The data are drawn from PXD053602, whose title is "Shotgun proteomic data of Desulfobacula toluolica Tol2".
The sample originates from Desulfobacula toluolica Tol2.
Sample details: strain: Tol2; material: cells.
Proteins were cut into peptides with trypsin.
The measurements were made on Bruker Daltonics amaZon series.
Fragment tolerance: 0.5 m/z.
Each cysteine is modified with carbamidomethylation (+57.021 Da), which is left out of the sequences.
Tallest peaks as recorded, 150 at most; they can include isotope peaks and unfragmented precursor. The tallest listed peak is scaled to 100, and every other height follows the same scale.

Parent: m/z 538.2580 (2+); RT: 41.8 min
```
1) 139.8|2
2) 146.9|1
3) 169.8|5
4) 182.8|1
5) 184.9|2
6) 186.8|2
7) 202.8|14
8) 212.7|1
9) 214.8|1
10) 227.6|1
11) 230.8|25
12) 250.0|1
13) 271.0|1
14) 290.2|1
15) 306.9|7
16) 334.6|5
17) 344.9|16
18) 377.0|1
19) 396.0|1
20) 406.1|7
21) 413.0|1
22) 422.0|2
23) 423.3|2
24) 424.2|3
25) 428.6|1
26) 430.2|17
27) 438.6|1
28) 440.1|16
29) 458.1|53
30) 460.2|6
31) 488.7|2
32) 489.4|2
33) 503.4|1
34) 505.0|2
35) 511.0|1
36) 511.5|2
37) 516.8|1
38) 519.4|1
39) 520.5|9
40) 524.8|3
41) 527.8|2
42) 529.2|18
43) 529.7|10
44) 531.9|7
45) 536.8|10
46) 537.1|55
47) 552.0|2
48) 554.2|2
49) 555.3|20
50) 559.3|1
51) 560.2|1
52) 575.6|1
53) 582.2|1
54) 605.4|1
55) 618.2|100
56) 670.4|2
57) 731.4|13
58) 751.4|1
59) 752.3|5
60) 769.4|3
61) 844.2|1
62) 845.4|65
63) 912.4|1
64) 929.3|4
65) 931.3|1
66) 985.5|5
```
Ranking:
- TENLPDVCK - 0.99
PTMs: only the fixed ones
Chemical formula: C44H74N12O17S
Error: -0.1 ppm
Intensity explained: 69%
Bond coverage: 7 of 8
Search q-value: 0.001
Protein match: Bifunctional protein FolD (folD, K0NHK9)
Taxon: Desulfobacula toluolica
Observed mass: 1074.501 Da
Assigned peaks: a2 = 202.8 | b2 = 230.8 | y2 = 306.9 | b3 = 344.9 | y3 = 406.1 | y7^2+ = 423.3 | a4 = 430.2 | b4-H2O = 440.1 | b4 = 458.1 | p-H2O^2+ = 529.2 | b5 = 555.3 | y5 = 618.2 | b6 = 670.4 | y6 = 731.4 | b7-NH3 = 752.3 | b7 = 769.4 | y7 = 845.4 | b8 = 929.3